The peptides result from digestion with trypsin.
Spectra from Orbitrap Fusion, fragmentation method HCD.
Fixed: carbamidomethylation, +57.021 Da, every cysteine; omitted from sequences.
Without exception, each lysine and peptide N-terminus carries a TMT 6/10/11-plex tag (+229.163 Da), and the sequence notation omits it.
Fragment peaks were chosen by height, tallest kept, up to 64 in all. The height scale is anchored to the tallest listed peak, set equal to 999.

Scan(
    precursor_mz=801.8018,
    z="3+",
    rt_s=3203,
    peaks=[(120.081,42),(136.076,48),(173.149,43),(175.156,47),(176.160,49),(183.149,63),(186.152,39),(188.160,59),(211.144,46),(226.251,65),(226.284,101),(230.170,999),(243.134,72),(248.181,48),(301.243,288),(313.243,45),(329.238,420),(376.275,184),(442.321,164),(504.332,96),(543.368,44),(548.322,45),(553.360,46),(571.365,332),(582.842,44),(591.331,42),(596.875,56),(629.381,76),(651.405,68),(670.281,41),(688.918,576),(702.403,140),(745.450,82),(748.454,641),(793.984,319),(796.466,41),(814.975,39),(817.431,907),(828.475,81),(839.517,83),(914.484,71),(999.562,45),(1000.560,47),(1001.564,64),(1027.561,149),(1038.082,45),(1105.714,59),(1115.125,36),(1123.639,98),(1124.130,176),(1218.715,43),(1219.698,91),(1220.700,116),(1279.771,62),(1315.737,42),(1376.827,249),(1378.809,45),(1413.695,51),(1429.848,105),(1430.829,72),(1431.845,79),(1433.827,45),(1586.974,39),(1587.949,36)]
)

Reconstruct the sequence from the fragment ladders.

The precursor sits at m/z 801.8018 with charge 3+, so the neutral mass is 2402.384 Da.

Take water plus a proton (19.018) as the start and read the y series from the C-terminus:
y1 376.275: +357.257 = K(+229.16)
y2 504.332: +128.057 = Q
y3 651.405: +147.073 = F
y4 748.454: +97.049 = P
y5 1105.714: +357.260 = K(+229.16)
y7 1279.771: +174.057 = perhaps S + S
y8 1376.827: +97.056 = P
y10 1586.974: +210.147 = a mass that would fit L/I + P
The whole peptide (MH+) lies 816.42 above the last y ion, matching an unresolved gap

With a proton (1.007) as the starting point, the b ladder from the N-terminus reads:
b1 329.238: +328.231 = V with the terminal +229.16
b2 442.321: +113.083 = L/I
b3 571.365: +129.044 = E
b4 702.403: +131.038 = M
b5 817.431: +115.028 = D
b6 914.484: +97.053 = P
b7 1027.561: +113.077 = L/I

That gives VLEMDPLP{174.057}KPFQK; these steps do not settle the rest. Mass does not tell L from I, so L stands for either.

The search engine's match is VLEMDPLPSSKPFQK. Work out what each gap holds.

174.057: SS, 174.064 by calculation
Whole peptide: calculated 2402.385 Da, measured 2402.384.

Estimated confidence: high
Peak assignments: 120.081 = Imm-F, 183.149 = internal PL-CO, 211.144 = internal PL, 230.170 = intact tag, 243.134 = internal LE, 301.243 = a(1), 329.238 = b(1), 376.275 = y(1), 442.321 = b(2), 504.332 = y(2), 543.368 = a(3), 553.360 = y(5)++, 571.365 = b(3), 596.875 = y(6)++, 629.381 = internal PSSK, 651.405 = y(3), 688.918 = y(8)++, 702.403 = b(4), 748.454 = y(4), 793.984 = y(10)++, 817.431 = b(5), 828.475 = b(11)++, 839.517 = internal PLPSSK, 914.484 = b(6), 1027.561 = b(7), 1038.082 = y(14)++, 1105.714 = y(5), 1279.771 = y(7), 1376.827 = y(8), 1586.974 = y(10)